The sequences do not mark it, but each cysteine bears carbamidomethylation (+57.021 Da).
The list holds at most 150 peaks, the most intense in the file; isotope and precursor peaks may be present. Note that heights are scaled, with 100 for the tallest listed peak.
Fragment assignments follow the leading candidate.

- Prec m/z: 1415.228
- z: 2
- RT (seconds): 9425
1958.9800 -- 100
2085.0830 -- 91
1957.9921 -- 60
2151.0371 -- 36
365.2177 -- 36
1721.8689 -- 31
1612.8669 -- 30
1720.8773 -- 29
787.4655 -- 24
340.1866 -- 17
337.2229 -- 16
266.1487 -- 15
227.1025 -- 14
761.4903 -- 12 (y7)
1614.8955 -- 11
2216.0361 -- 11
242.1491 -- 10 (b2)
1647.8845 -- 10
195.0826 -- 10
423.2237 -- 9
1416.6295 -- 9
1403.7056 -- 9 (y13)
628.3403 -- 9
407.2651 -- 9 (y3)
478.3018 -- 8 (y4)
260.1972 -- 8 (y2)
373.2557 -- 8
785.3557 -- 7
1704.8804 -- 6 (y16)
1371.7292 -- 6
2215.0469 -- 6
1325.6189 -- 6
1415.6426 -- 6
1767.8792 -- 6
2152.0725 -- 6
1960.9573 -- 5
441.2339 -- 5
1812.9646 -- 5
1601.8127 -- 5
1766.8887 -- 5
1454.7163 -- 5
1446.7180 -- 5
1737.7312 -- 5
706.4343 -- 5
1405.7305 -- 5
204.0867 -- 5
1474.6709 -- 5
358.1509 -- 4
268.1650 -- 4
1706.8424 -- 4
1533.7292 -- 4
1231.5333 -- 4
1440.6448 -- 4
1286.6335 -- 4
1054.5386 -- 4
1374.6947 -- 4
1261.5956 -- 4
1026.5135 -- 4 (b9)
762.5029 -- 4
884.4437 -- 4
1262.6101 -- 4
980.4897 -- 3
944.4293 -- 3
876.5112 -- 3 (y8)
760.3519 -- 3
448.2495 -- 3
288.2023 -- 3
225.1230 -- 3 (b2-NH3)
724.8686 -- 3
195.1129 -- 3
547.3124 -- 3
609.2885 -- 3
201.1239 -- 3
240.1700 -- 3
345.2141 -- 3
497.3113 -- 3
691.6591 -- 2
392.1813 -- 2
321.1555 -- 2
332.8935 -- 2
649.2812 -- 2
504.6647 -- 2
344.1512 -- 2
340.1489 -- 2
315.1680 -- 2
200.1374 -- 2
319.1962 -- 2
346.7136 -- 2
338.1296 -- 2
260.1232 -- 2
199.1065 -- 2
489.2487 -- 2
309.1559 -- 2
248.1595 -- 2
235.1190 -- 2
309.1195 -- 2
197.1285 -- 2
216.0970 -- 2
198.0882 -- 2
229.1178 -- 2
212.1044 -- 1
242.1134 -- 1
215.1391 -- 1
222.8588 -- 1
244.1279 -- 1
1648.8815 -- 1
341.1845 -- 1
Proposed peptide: IQPELTTNEVITSHDSSTN(+0.98)GLIAFIK
Confidence: 0.45
Precursor neutral mass: 2828.441 Da

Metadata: Biological source: Schistosoma mansoni. Recorded for this sample: material: male head; time: adult, 45 days after mouse infection; sex: male. Digestion enzyme: trypsin.